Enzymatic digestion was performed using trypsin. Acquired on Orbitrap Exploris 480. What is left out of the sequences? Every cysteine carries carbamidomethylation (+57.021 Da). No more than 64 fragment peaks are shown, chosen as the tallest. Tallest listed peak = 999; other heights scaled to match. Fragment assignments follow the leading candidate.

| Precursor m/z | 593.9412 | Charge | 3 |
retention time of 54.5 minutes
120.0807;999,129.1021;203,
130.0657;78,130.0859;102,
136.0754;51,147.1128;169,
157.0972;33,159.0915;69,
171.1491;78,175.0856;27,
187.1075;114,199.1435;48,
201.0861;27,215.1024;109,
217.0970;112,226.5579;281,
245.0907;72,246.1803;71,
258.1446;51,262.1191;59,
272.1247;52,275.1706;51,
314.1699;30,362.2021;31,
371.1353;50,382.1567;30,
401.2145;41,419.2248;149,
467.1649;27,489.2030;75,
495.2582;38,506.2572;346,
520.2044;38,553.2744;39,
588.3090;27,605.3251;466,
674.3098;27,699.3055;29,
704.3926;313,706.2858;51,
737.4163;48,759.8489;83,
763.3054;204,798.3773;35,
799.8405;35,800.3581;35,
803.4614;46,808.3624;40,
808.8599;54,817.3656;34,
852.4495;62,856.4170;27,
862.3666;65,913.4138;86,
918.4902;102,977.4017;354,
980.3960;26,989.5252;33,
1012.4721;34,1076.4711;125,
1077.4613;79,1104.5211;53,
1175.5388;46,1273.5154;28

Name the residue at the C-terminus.
K (lysine).

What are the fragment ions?
y1 (147.1128), y2 (246.1803), y7 (737.4163), y8 (852.4495), y9++ (495.2582), y10 (1104.5211), y12++ (674.3098), y14++ (759.8489), b2 (262.1191), b15++ (817.3656), y1-H2O (129.1021), y1-NH3 (130.0859), b2-NH3 (245.0907), b15-H2O++ (808.3624), imm F (120.0807), imm Y (136.0754), imm W (159.0915), b15-H2O++ isotope (808.8599)

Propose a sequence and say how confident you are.
FNGNGWDHDTGYGLVK, 99%

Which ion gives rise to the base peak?
Ion: imm F. m/z: 120.0807. Corresponds to the immonium ion of phenylalanine.

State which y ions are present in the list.
y1, y2, y7, y8, y9, y10, y12 and y14.

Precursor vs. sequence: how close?
Theoretical m/z 593.9410; mass error +0.3 ppm.